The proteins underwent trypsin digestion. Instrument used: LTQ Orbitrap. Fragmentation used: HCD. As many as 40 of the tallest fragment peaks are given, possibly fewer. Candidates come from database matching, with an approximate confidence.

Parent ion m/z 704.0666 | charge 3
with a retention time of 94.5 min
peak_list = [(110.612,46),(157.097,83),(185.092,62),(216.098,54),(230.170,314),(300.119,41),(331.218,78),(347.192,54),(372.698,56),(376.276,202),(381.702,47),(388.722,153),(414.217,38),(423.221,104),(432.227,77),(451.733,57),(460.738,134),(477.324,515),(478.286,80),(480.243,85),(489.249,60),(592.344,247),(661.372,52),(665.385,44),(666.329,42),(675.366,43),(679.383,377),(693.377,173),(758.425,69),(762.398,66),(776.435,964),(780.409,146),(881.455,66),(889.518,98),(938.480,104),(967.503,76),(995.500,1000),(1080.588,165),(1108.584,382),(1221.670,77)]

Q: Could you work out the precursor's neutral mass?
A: With 1.00728 as the proton mass, (m/z − 1.00728) × 3 = 2109.178 Da.

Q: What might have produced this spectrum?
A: [TMT6plex]-TFNTSTGGLLLPSDTK[TMT6plex]
Reliability: high

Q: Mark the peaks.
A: 157.097: PS-CO internal, 185.092: PS internal, 216.098: NT internal, 230.170: intact tag, 300.119: PSD internal, 331.218: b1, 376.276: y1, 388.722: y5(2+), 477.324: y2, 478.286: b2, 661.372: y4-H2O, 665.385: a4, 675.366: b4-H2O, 679.383: y4, 693.377: b4, 758.425: y5-H2O, 762.398: b5-H2O, 776.435: y5, 780.409: b5, 881.455: b6, 889.518: y6, 938.480: b7, 967.503: a8, 995.500: b8, 1080.588: a9, 1108.584: b9, 1221.670: b10

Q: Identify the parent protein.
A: X-ray repair cross-complementing protein 6 (XRCC6, P12956), residues 302 to 317.

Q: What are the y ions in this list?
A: y1, y2, y4, y5 and y6.

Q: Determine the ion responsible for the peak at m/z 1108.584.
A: m/z 1108.584 is due to b9, that is, the first 9 residues (TFNTSTGGL), charge 1+.